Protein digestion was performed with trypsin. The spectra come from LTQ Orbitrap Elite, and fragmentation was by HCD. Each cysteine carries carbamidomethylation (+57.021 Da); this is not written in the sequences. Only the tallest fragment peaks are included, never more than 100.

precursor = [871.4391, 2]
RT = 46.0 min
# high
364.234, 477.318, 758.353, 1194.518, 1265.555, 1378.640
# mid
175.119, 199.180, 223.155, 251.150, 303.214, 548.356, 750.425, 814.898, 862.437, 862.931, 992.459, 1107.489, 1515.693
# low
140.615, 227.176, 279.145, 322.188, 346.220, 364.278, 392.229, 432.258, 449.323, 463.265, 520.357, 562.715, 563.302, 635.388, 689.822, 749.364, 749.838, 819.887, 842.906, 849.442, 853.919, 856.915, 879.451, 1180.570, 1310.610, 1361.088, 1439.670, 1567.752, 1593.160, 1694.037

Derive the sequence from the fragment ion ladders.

A neutral mass of 1740.864 Da follows from the precursor at m/z 871.4391 with charge 2+.

y-ion ladder, read starting at the C-terminus, from H2O plus a proton (19.018):
y1 175.119: +156.101 = R
y2 303.214: +128.095 = K
y3 432.258: +129.044 = E
y4 563.302: +131.044 = M
y? 992.459: +429.157 = residues left unassigned
y? 1107.489: +115.030 = D
y? 1194.518: +87.029 = S
y? 1265.555: +71.037 = A
y? 1378.640: +113.085 = L/I
y? 1515.693: +137.053 = H
Gap from the last y ion to MH+: 226.18 = perhaps L/I + L/I

Beginning at a proton (1.007), read the b ions from the N-terminus:
b2 227.176: +226.169 = perhaps L/I + L/I
b3 364.234: +137.058 = H
b4 477.318: +113.084 = L/I
b5 548.356: +71.038 = A
b6 635.388: +87.032 = S
b8 879.451: +244.063 = a gap that may be D + E (this step gives no order)
b? 1310.610: +431.159 = residues left unassigned
b? 1439.670: +129.060 = E
b? 1567.752: +128.082 = K
From the end of the b ladder to the whole peptide (MH+, less water): 156.11 = R

Given the precursor mass, the b ion at 879.451 and the y ion at 992.459 break bonds that are 129.03 apart: E
Given the precursor mass, the b ion at 879.451 and the y ion at 563.302 break bonds that are 300.13 apart: a gap that may be H + Y, or N + W (this step gives no order)

Reading, N- to C-terminus: [gap 226.169]HLASDE[gap 300.13]MEKR (unresolved stretches are given as masses). Leu and Ile weigh the same, so both are written L.

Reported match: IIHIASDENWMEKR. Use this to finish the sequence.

Gap 226.169 -> II (226.168)
Gap 300.13 -> NW (300.122)
Its calculated mass is 1740.862 Da, and the precursor gives 1740.864.

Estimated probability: 99%
Peak labels:
175.119 y1+
199.180 a2+
223.155 internal IH-CO
227.176 b2+
251.150 internal IH
303.214 y2+
322.188 internal HIA
346.220 b3-H2O+
364.234 b3+
432.258 y3+
449.323 a4+
477.318 b4+
520.357 a5+
548.356 b5+
563.302 y4+
635.388 b6+
689.822 y11++
749.838 y12-NH3++
758.353 y12++
814.898 y13++
862.437 precursor-H2O++
862.931 precursor-NH3++
879.451 b8+
992.459 y7+
1107.489 y8+
1194.518 y9+
1265.555 y10+
1310.610 b11+
1378.640 y11+
1439.670 b12+
1515.693 y12+
1567.752 b13+